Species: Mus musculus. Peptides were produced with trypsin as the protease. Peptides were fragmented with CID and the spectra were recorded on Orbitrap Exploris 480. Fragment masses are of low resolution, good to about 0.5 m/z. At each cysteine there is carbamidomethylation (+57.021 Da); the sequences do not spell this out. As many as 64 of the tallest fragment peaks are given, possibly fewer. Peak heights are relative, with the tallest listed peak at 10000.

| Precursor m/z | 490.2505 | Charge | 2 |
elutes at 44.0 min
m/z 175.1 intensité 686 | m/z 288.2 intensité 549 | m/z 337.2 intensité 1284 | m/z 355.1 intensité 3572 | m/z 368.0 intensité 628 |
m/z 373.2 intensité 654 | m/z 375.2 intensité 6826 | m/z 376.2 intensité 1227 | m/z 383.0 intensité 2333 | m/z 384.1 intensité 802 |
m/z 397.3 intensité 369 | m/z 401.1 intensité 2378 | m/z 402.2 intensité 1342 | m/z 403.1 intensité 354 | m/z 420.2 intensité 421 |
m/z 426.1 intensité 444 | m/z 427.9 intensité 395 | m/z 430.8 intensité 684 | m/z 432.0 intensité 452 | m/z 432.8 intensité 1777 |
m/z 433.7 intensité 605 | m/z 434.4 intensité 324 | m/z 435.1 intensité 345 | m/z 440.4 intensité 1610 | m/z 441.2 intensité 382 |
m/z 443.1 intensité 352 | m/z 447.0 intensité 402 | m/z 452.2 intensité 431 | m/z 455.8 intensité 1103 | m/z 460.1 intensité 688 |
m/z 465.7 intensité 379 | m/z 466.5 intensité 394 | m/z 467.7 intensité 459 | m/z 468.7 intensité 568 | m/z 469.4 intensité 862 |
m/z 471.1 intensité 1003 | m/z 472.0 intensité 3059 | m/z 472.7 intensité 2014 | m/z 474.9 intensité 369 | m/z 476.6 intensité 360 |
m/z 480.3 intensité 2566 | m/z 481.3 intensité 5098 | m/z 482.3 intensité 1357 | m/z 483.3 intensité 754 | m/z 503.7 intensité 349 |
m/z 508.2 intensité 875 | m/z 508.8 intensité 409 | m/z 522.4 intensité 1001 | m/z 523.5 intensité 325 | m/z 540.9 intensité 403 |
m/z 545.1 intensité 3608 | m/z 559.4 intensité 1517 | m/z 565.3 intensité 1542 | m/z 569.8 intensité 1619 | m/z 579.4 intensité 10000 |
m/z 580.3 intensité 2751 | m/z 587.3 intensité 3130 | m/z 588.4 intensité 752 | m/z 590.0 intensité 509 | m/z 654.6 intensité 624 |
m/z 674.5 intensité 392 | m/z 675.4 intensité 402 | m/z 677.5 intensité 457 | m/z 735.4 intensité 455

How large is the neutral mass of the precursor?
Neutral mass = 2 × (m/z − 1.00728) = 978.486 Da.

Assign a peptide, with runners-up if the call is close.
EDGVGFSIR
Confidence: almost certain
Not ruled out: nothing close

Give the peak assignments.
y1 175.1; y2 288.2; y3 375.2; y3 isotope 376.2; b4-H2O 383.0; b4-H2O isotope 384.1; b4 401.1; p-H2O(2+) 481.3; y4 522.4; y4 isotope 523.5; y5 579.4; y5 isotope 580.3; b6-H2O 587.3; b6-H2O isotope 588.4; y7 735.4

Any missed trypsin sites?
It has none.